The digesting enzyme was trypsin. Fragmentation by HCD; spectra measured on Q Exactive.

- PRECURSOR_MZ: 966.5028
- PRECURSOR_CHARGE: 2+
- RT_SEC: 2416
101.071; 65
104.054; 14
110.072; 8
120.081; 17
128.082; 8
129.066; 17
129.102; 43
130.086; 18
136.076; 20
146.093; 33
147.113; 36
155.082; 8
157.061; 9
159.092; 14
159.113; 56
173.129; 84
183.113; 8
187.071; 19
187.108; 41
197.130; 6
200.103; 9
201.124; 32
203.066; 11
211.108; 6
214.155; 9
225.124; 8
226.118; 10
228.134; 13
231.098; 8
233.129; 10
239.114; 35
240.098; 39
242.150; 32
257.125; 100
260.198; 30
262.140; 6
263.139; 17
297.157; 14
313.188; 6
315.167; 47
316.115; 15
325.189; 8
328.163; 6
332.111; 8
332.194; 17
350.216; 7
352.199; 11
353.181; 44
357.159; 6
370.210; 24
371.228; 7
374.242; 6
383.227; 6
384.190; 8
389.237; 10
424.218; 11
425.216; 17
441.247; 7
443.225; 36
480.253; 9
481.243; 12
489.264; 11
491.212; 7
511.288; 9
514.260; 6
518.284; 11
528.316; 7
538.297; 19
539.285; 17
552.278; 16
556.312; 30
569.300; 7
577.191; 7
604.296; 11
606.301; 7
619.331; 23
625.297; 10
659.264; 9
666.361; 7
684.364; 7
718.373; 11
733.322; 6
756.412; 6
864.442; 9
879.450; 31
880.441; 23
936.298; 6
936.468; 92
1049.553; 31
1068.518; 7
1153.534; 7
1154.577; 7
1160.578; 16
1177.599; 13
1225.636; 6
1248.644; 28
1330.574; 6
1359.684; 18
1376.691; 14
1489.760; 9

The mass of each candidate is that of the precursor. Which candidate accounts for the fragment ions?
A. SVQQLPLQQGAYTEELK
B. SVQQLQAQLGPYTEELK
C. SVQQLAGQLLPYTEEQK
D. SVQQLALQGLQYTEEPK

B: SVQQLQAQLGPYTEELK. Matched fragment ions of the b and y series: 11 for A, 16 for B, 9 for C and 7 for D.

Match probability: 0.99
What each peak is: 101.071 = imm Q; 129.102 = y1-H2O; 130.086 = y1-NH3; 136.076 = imm Y; 147.113 = y1; 159.113 = a2; 187.108 = b2; 260.198 = y2; 297.157 = b3-H2O; 313.188 = internal-LQA; 315.167 = b3; 328.163 = internal-QAQ; 370.210 = internal-QQL; 371.228 = y3-H2O; 389.237 = y3; 425.216 = b4-H2O; 441.247 = internal-QLQA; 443.225 = b4; 491.212 = internal-PYTE; 518.284 = y4; 528.316 = a5; 538.297 = b5-H2O; 539.285 = b5-NH3; 556.312 = b5; 619.331 = y5; 666.361 = b6-H2O; 684.364 = b6; 864.442 = y15-H2O^2+; 879.450 = y7; 936.468 = y8; 1049.553 = y9; 1160.578 = y10-NH3; 1177.599 = y10; 1248.644 = y11; 1359.684 = y12-NH3; 1376.691 = y12